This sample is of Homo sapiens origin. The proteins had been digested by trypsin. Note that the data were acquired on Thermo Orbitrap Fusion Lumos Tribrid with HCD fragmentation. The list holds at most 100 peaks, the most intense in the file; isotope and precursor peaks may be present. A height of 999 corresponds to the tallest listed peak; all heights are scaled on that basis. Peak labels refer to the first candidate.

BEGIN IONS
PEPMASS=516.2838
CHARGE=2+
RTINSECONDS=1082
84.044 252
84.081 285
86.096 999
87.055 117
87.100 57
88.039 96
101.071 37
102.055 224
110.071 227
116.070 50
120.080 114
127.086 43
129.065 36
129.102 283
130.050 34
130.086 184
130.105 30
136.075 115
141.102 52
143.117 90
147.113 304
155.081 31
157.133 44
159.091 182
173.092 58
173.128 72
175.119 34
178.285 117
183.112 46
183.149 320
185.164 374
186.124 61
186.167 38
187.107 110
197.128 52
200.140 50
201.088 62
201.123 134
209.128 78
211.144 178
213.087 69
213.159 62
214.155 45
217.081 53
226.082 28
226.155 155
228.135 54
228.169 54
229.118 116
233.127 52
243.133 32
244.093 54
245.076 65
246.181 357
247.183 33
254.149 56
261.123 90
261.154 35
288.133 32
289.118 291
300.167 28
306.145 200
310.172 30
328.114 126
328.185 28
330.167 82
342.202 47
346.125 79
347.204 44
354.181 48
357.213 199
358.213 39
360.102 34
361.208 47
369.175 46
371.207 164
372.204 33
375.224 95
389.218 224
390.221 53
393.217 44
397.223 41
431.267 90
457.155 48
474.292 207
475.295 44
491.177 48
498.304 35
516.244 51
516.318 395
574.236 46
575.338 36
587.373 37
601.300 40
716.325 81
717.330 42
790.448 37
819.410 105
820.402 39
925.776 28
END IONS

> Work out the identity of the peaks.
147.11 y1 +K, 246.18 y2 +V, 361.21 y3 +D, 474.29 y4 +L, 575.34 y5 +T, 819.41 y7 +DE, 213.16 b2 +VI, 328.19 b3 +D, 129.10 y1-H2O, 130.09 y1-NH3, 228.17 y2-H2O, 310.17 b3-H2O, 185.16 a2, 328.11 DET-H2O internal, 330.17 TLD internal, 346.13 DET internal, 84.04 immonium E-H2O, 84.08 immonium K-NH3, 86.10 immonium L/I, 88.04 immonium D, 102.06 immonium E, 87.10 immonium L/I 13C, 130.11 y1-H2O 13C, 186.17 a2 13C, 247.18 y2 13C, 475.30 y4 13C

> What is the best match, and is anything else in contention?
VIDETLDVK, 99%

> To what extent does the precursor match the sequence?
Expected m/z 516.2846; deviation -1.5 ppm.

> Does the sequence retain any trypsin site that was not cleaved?
It has none.